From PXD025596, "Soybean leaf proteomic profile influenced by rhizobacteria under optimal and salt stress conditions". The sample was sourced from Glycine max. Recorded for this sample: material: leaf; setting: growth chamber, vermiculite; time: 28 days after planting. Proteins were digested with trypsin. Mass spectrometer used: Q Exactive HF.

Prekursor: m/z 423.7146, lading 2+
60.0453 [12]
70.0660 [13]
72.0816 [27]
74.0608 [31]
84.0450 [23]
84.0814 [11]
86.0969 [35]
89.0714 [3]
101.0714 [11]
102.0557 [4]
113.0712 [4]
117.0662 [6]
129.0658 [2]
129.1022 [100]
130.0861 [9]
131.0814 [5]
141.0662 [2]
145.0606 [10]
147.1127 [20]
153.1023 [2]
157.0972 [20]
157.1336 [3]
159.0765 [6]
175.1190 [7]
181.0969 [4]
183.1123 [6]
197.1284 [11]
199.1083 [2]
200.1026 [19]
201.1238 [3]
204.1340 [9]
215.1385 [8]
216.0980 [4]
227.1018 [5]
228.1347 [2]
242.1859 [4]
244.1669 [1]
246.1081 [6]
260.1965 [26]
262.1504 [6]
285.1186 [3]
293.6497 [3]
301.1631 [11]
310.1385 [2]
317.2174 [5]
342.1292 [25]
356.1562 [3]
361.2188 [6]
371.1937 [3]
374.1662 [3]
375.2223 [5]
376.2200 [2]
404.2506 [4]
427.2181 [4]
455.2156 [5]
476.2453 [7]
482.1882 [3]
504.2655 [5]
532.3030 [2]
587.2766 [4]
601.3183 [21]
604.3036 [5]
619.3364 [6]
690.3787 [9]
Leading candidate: SGTPEDLK
How sure: 99%
Modified residues: none
Theoretical neutral mass: 845.4131 Da
Share of listed intensity explained: 62%
Bond coverage: 6 of 7
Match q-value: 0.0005
Precursor neutral mass: 845.415 Da
Residues whose order the peaks leave open: S1-G2
Explained peaks: y1 = 147.1127, y2 = 260.1965, y3 = 375.2223, y4 = 504.2655, y5 = 601.3183, y5++ = 301.1631, b2 = 145.0606, b3 = 246.1081, y1-H2O = 129.1022, y1-NH3 = 130.0861, y2-H2O = 242.1859, y7-H2O++ = 371.1937, a1 = 60.0453, a2 = 117.0662, int(PED) = 342.1292, int(PEDL) = 455.2156, imm. P = 70.0660, imm. T = 74.0608, imm. E-H2O = 84.0450, imm. K-NH3 = 84.0814, imm. L/I = 86.0969, imm. E = 102.0557
Further peaks fit a co-eluting peptide: GVASQSIGK/2 at m/z 423.74, with b2 = 157.0972, y2 = 204.1340, b3 = 228.1347, y3 = 317.2174, y4 = 404.2506, y6 = 619.3364, y7 = 690.3787